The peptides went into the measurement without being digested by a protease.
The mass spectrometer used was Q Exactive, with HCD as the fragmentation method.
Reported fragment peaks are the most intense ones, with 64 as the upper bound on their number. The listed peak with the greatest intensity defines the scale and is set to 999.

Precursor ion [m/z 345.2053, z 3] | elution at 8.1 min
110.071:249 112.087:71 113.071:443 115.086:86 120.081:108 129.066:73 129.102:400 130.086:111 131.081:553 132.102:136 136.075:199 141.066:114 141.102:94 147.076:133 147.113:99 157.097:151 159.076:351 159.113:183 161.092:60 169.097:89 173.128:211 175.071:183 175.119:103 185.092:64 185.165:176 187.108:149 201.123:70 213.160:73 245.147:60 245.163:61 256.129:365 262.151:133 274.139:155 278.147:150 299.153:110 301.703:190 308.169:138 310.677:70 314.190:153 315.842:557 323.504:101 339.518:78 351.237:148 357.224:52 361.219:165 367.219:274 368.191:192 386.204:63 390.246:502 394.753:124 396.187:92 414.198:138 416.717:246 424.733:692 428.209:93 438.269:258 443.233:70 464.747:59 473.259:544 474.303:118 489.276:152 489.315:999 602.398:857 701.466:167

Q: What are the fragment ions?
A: 112.087 [R-NH3 immonium], 129.102 [y1-H2O], 130.086 [y1-NH3], 131.081 [a2], 141.066 [b2-H2O], 147.113 [y1], 159.076 [b2], 245.163 [y4 2+], 256.129 [internal-SSV-H2O], 274.139 [internal-SSV], 301.703 [y5 2+], 351.237 [y6 2+], 390.246 [y3], 394.753 [y7 2+], 414.198 [b5-H2O], 438.269 [y8 2+], 489.315 [y4], 602.398 [y5], 701.466 [y6]

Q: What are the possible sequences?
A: GTSSVIVSRK
Est. probability: 99%